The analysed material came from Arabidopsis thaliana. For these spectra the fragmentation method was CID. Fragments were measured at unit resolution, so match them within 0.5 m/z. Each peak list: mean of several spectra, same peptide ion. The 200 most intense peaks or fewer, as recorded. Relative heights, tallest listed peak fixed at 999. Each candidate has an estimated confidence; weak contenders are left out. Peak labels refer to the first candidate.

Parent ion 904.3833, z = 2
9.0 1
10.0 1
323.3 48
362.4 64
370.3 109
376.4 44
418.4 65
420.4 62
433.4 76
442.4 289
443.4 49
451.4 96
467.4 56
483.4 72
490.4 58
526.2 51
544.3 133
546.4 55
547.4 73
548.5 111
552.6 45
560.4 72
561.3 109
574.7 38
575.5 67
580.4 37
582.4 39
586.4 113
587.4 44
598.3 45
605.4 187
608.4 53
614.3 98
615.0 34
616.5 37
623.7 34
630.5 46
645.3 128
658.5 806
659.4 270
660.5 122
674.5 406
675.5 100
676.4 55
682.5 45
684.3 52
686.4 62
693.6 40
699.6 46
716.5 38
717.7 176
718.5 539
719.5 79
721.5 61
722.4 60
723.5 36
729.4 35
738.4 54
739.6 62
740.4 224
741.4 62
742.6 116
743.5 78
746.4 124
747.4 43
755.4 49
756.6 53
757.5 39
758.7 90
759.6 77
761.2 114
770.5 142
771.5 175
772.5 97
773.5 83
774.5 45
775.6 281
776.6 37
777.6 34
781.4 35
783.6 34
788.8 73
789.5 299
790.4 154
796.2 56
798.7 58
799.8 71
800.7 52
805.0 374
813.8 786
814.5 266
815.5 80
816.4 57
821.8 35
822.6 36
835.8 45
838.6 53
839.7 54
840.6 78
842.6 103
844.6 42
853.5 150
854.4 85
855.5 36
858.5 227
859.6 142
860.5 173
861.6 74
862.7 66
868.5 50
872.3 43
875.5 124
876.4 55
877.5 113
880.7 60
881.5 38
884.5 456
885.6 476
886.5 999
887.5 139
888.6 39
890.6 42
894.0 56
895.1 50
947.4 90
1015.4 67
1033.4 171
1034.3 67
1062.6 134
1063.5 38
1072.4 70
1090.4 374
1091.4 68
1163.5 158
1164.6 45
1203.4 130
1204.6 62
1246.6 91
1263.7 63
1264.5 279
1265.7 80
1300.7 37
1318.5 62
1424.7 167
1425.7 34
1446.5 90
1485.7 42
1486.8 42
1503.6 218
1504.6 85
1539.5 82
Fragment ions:
b1 362.4
b3 490.4
y4-H2O 526.2
y4 544.3
b4 605.4
y5 645.3
b5 718.5
b5 isotope 719.5
y6 746.4
b6 775.6
b6 isotope 776.6
b7 890.6
b8 947.4
y9-H2O 1015.4
y9 1033.4
y9 isotope 1034.3
b9 1062.6
b9 isotope 1063.5
y10-H2O 1072.4
y10 1090.4
y10 isotope 1091.4
b10 1163.5
b10 isotope 1164.6
y11 1203.4
y11 isotope 1204.6
b11-H2O 1246.6
b11 1264.5
b11 isotope 1265.7
y12 1318.5
b12 1424.7
b12 isotope 1425.7
y14 1446.5
b13 1539.5
Best hit: [+304.2054]-GGADLGN[+0.9840]GDTTC[+57.0215]DSY, confident
Modified residues: an iTRAQ 8-plex tag on the N-terminus, deamidation on N7 and carbamidomethylation on C12
Elemental formula: C65[13C]7H110N19[15N]O32S
Explained intensity: 24%
Residues whose order the peaks leave open: G2-A3, S14-Y15